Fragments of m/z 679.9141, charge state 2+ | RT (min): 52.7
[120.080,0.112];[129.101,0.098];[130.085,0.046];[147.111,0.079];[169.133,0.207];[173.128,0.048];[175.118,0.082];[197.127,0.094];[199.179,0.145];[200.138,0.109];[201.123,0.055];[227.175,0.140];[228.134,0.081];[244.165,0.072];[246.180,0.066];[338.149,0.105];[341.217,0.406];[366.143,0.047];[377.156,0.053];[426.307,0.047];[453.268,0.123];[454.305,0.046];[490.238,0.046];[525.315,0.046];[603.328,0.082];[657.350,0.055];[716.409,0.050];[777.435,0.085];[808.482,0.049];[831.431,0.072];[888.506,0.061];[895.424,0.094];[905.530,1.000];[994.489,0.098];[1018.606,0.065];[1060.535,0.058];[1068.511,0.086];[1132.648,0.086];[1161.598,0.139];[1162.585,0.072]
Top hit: LLNLPASLRPHK
Conf.: 90%
Intensity explained: 61%
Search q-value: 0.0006
Annotation:
[120.080,0.112] [none];[129.101,0.098] [y1-H2O];[130.085,0.046] [y1-NH3];[147.111,0.079] [y1];[169.133,0.207] [none];[173.128,0.048] [int. SL-CO];[175.118,0.082] [none];[197.127,0.094] [none];[199.179,0.145] [a2];[200.138,0.109] [int. LN-CO];[201.123,0.055] [int. SL];[227.175,0.140] [b2];[228.134,0.081] [int. LN];[244.165,0.072] [none];[246.180,0.066] [none];[338.149,0.105] [none];[341.217,0.406] [b3];[366.143,0.047] [none];[377.156,0.053] [none];[426.307,0.047] [a4];[453.268,0.123] [y8²⁺];[454.305,0.046] [b4];[490.238,0.046] [none];[525.315,0.046] [int. PASLR];[603.328,0.082] [none];[657.350,0.055] [none];[716.409,0.050] [none];[777.435,0.085] [none];[808.482,0.049] [y7];[831.431,0.072] [none];[888.506,0.061] [y8-NH3];[895.424,0.094] [none];[905.530,1.000] [y8];[994.489,0.098] [none];[1018.606,0.065] [y9];[1060.535,0.058] [none];[1068.511,0.086] [none];[1132.648,0.086] [y10];[1161.598,0.139] [none];[1162.585,0.072] [none]

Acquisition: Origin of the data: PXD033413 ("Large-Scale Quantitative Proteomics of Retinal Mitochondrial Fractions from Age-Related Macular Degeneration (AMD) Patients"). The biological source of the sample is Homo sapiens. Experimental condition: material: retinal pigment epithelium, organelle-enriched fraction; clinical group: early AMD (Minnesota Grading System stage 2). The sample was digested using trypsin. The data come from Orbitrap Fusion Lumos.